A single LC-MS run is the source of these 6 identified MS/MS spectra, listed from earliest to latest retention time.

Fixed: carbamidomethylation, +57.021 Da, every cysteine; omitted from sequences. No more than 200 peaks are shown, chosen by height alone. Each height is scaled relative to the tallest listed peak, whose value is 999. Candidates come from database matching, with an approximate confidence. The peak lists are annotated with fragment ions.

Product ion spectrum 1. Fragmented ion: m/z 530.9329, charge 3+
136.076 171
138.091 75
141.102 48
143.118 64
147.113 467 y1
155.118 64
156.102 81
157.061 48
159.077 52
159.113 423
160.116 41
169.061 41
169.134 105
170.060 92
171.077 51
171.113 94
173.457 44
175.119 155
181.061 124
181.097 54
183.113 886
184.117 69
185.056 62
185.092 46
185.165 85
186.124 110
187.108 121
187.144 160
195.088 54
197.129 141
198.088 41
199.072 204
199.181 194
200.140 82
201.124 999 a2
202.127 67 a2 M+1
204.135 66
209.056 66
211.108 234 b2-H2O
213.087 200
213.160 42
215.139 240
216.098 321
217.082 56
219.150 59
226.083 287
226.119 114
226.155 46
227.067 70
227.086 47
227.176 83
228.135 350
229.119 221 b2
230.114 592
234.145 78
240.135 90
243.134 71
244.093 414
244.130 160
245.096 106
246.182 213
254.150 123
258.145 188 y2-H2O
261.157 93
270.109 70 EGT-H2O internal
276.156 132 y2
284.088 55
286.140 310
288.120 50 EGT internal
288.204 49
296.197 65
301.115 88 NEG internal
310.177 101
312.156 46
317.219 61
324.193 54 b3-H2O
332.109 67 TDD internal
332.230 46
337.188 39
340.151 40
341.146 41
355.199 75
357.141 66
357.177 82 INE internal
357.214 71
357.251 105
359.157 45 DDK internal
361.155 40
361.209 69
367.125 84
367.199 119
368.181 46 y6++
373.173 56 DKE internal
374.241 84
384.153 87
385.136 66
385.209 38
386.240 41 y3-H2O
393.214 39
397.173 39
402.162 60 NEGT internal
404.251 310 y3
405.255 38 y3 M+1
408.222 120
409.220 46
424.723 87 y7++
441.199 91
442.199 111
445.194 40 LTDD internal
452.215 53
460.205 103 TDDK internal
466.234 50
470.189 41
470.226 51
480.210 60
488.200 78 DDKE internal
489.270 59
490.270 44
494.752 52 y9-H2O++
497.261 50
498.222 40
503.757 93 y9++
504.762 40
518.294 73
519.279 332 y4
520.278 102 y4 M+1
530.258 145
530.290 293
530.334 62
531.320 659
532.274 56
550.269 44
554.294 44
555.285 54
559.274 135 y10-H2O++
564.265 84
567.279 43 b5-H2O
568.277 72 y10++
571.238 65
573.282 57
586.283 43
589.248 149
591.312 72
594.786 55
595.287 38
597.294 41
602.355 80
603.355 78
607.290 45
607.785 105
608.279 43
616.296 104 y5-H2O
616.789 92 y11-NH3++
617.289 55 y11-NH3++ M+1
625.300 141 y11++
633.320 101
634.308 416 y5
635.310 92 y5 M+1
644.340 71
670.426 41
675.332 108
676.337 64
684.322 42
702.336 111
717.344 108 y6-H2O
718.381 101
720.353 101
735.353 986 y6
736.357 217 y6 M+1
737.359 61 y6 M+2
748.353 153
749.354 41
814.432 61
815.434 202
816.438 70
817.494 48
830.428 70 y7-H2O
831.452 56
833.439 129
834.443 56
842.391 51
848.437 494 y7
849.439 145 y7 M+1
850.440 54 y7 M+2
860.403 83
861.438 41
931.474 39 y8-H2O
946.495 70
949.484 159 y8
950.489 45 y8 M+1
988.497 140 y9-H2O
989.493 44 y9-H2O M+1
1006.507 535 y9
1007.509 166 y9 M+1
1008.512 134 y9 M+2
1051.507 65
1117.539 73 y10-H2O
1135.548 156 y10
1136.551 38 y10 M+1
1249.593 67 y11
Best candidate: EVINEGTLTDDKEK (confidence 0.99)
Chemical formula: C66H111N17O28 | Theoretical neutral mass: 1589.7784 Da | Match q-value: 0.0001 | Organism: Fusobacterium nucleatum

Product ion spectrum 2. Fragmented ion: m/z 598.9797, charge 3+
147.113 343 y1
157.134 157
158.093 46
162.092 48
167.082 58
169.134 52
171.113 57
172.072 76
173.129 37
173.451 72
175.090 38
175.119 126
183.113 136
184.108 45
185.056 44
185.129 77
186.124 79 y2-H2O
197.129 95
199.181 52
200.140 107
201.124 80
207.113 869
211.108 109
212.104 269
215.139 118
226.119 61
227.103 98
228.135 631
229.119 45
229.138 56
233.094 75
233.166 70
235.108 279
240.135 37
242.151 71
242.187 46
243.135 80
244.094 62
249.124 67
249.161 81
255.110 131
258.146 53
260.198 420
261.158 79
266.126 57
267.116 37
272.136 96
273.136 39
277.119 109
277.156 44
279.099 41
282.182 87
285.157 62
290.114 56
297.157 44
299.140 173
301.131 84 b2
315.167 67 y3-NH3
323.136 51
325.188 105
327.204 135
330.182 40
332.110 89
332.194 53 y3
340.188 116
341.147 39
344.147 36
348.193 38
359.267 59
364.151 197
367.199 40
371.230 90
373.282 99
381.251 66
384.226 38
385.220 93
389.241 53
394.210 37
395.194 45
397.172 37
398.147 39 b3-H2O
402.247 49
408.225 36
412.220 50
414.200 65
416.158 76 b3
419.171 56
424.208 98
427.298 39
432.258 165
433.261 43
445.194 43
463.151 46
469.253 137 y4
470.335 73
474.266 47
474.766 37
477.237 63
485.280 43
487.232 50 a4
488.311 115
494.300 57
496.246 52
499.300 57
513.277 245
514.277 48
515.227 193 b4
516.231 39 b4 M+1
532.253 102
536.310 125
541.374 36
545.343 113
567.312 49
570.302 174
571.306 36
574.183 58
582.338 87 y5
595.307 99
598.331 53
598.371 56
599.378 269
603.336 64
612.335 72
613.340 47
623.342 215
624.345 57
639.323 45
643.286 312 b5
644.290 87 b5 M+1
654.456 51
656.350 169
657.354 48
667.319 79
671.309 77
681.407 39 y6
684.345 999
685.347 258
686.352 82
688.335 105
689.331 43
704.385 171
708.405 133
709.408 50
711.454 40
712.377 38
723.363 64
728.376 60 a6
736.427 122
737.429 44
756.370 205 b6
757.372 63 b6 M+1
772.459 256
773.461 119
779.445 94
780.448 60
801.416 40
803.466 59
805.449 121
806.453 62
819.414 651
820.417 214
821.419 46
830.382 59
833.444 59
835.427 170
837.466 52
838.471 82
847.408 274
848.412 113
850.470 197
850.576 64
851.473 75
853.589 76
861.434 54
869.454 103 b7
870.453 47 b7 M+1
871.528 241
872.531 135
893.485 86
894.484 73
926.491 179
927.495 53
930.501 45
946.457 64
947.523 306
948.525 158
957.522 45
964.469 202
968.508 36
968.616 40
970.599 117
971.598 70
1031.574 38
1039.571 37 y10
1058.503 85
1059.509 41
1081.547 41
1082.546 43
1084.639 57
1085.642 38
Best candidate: HYDVQLIGGMVLHQGK (confidence 0.90)
Chemical formula: C80H127N23O22S | Theoretical neutral mass: 1793.9247 Da | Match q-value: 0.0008 | Organism: Fusobacterium nucleatum
Probably mixed in: DRLQGNYPNLSFEIK (3+), giving y2 260.198, b2 272.136, b3 385.220, y3 389.241, b4 513.277, y4 536.310, b5 570.302, y5 623.342, b6 684.345, y6 736.427, b7 847.408, y7 850.470, y8 947.523, b9 1058.503

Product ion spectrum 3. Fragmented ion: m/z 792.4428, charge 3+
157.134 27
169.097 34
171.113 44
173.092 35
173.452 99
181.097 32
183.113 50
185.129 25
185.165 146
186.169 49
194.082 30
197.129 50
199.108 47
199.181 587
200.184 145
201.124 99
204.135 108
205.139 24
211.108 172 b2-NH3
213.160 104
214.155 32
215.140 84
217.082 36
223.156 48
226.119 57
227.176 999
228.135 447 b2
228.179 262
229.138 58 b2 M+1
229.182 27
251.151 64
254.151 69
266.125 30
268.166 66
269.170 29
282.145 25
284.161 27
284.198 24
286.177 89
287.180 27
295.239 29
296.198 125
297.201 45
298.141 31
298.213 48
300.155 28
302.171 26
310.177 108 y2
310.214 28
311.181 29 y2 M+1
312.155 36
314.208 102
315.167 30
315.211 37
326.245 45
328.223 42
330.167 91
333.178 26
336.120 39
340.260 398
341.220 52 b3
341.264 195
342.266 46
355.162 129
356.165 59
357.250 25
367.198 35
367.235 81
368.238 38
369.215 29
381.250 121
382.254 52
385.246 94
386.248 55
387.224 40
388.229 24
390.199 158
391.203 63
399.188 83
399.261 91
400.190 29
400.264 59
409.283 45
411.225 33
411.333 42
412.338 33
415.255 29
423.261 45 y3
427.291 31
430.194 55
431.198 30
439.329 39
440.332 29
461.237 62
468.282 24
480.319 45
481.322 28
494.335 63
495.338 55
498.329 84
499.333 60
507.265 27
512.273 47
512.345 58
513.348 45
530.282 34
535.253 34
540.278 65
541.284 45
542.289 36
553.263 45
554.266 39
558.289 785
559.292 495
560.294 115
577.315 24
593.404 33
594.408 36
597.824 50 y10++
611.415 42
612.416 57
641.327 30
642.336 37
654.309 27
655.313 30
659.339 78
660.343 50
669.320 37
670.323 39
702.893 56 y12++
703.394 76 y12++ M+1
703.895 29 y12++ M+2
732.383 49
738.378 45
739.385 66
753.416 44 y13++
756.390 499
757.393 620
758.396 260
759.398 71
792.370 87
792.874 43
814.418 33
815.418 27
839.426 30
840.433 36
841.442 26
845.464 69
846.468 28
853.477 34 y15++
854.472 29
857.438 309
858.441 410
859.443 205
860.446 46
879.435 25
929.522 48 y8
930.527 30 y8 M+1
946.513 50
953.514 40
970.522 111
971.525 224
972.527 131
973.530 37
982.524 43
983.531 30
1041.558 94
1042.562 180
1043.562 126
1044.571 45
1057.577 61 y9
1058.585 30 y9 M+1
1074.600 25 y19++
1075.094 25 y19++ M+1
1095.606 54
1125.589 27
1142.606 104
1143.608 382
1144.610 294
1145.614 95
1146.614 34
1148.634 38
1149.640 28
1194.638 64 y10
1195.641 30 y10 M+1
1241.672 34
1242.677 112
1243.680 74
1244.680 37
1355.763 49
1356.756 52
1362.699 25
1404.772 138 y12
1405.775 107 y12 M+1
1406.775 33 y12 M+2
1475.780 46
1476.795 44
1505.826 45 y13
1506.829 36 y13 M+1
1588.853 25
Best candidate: VQITDLSITPLHQANAIHIYK (confidence 0.90)
Chemical formula: C108H175N29O31 | Theoretical neutral mass: 2374.3009 Da | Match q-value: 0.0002 | Organism: Fusobacterium nucleatum
Probably mixed in: LILVTAITPTPAGEGK (2+), giving y2 204.135, b2 227.176, y3 333.178, b3 340.260, y4 390.199, b4 439.329, y5 461.237, y6 558.289, b6 611.415, y7 659.339, y8 756.390, y9 857.438, y10 970.522, y11 1041.558, y12 1142.606, y13 1241.672

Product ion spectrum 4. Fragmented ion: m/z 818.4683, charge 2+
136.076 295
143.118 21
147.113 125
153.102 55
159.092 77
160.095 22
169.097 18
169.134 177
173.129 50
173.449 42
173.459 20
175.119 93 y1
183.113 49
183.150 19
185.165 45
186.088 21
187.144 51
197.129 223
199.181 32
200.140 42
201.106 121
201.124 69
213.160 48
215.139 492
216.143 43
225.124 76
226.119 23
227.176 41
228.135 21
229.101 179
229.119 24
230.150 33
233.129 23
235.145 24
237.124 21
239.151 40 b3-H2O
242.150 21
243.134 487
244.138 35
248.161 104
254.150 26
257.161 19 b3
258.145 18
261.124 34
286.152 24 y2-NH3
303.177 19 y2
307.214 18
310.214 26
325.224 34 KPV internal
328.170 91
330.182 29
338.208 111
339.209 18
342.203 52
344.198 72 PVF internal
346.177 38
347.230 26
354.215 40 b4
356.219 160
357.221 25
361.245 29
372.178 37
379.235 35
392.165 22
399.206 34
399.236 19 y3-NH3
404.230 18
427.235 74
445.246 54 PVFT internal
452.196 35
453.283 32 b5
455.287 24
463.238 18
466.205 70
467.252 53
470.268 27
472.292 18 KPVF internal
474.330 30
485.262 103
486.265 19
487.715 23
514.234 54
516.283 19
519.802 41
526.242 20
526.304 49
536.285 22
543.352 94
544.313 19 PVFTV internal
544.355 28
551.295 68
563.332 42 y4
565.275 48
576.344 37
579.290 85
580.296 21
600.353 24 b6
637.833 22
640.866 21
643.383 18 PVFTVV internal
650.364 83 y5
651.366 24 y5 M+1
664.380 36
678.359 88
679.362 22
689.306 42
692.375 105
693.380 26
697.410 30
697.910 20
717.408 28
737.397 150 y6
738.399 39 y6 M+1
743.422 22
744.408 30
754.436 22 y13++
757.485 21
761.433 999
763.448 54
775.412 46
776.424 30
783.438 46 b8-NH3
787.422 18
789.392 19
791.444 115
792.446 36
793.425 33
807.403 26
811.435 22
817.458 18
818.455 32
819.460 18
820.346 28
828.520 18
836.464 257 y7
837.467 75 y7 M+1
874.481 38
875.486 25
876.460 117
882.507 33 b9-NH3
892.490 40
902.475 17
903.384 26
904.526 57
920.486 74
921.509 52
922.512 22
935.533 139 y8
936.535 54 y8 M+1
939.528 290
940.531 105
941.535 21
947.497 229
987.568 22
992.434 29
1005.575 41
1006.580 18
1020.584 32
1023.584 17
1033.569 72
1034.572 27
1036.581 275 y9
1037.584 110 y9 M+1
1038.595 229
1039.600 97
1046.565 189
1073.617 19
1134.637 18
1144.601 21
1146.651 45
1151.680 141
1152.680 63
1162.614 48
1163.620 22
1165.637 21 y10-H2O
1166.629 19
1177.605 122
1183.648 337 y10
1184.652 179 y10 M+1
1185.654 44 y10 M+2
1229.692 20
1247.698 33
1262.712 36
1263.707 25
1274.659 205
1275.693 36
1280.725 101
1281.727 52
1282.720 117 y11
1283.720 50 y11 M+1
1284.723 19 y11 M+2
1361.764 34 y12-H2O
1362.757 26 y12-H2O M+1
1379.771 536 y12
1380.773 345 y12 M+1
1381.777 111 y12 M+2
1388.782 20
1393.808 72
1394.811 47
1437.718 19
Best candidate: GAKPVFTVVSSFIQR (confidence 0.99)
Chemical formula: C76H122N20O20 | Theoretical neutral mass: 1634.9144 Da | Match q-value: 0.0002 | Organism: Fusobacterium nucleatum
Probably mixed in: VTYPMVADPTGFLAR (2+), giving b2 201.124, y6 664.380, y7 761.433, y8 876.460, y9 947.497, y10 1046.565, y11 1177.605, y12 1274.659, y13 1437.718

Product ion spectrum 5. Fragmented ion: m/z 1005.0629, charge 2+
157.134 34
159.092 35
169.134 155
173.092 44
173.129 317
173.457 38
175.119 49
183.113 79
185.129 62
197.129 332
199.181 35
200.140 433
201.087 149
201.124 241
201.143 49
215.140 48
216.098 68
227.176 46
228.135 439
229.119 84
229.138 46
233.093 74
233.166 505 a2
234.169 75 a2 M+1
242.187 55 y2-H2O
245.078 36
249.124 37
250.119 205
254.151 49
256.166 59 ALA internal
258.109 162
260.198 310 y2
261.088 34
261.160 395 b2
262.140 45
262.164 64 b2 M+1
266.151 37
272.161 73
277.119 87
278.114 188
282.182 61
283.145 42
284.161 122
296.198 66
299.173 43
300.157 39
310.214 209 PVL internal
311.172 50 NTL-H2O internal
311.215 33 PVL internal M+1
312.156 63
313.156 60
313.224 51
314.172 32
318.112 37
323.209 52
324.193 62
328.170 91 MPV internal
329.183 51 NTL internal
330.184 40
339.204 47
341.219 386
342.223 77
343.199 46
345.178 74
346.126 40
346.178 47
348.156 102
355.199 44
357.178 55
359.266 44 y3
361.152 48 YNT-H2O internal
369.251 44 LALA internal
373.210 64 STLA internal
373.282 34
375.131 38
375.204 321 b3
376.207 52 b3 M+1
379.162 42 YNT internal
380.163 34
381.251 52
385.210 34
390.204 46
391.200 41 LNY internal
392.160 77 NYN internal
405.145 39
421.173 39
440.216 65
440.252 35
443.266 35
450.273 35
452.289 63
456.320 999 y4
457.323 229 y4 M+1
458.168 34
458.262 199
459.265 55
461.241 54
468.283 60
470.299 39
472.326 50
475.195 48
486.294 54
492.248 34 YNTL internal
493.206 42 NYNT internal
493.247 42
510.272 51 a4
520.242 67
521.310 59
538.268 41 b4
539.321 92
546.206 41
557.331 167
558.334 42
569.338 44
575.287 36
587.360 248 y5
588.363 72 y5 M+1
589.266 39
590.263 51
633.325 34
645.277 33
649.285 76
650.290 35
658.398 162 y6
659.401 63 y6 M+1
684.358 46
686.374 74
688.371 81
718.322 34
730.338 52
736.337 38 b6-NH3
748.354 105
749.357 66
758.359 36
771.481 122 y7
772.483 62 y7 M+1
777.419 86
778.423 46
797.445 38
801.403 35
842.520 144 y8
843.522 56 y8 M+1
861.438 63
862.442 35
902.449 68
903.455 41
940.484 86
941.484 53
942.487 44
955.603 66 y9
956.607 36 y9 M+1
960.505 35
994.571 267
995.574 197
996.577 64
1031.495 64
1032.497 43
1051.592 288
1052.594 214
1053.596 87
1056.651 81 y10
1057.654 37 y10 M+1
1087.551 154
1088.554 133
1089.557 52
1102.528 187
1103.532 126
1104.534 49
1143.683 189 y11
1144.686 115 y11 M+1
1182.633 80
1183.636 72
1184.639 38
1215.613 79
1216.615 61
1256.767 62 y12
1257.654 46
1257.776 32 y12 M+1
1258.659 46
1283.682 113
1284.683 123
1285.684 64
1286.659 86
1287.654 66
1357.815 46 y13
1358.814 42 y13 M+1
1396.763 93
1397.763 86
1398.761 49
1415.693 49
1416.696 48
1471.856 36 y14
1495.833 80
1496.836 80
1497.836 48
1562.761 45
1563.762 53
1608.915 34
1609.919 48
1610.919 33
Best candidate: FLNYNTLSTLALAMPVLK (confidence 0.99)
Chemical formula: C94H153N21O25S | Theoretical neutral mass: 2008.1067 Da | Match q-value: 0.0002 | Organism: Fusobacterium nucleatum

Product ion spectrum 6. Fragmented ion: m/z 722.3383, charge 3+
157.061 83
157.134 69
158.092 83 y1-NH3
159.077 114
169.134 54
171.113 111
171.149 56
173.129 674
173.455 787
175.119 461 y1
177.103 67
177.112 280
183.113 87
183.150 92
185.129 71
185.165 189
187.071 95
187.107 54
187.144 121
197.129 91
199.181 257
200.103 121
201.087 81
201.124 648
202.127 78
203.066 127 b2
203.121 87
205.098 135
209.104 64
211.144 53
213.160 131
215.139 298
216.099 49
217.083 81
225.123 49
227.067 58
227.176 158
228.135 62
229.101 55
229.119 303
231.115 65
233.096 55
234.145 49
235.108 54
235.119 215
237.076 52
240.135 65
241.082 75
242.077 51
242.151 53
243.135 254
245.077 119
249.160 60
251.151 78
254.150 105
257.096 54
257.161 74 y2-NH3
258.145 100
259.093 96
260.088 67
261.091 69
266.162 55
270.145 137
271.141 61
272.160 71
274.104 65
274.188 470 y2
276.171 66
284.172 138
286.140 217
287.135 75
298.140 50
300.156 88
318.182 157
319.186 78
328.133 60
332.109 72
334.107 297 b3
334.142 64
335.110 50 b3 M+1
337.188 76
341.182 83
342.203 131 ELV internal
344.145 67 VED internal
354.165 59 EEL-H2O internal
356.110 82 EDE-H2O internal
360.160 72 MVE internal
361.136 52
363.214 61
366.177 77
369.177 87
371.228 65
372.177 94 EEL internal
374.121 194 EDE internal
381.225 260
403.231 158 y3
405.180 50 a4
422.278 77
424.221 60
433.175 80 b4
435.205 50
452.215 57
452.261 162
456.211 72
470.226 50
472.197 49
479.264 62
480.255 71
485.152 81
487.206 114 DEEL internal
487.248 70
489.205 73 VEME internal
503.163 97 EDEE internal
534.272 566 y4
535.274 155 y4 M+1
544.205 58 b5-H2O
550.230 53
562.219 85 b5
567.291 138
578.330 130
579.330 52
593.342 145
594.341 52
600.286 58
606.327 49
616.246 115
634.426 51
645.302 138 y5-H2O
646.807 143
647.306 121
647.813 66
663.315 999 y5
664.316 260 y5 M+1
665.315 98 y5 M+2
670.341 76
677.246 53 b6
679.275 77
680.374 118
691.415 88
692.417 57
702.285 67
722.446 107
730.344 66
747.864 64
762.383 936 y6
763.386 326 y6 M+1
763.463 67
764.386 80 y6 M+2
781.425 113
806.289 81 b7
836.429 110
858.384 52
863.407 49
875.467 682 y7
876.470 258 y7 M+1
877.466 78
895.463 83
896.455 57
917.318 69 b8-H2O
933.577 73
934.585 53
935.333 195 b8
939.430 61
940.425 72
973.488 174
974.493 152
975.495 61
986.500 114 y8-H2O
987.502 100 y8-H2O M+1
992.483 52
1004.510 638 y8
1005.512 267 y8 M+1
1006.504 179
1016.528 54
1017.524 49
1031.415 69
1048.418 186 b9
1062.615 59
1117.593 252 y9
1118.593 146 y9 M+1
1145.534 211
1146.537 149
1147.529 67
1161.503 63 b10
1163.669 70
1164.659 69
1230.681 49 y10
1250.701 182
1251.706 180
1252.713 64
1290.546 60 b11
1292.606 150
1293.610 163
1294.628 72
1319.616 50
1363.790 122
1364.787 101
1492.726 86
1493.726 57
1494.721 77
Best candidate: SDMVEDEELLELVEMEVR (confidence 0.99)
Chemical formula: C90H149N21O36S2 | Theoretical neutral mass: 2163.9916 Da | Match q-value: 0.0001 | Organism: Fusobacterium nucleatum

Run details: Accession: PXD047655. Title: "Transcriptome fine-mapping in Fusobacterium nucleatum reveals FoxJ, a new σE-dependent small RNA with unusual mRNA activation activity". Origin (species): Fusobacterium nucleatum subsp. nucleatum ATCC 23726. Experimental condition: strain: ATCC 23726; material: cells; genome: NZ_CP028109.1. The proteins had been digested by trypsin. Acquisition: HCD on Orbitrap Fusion.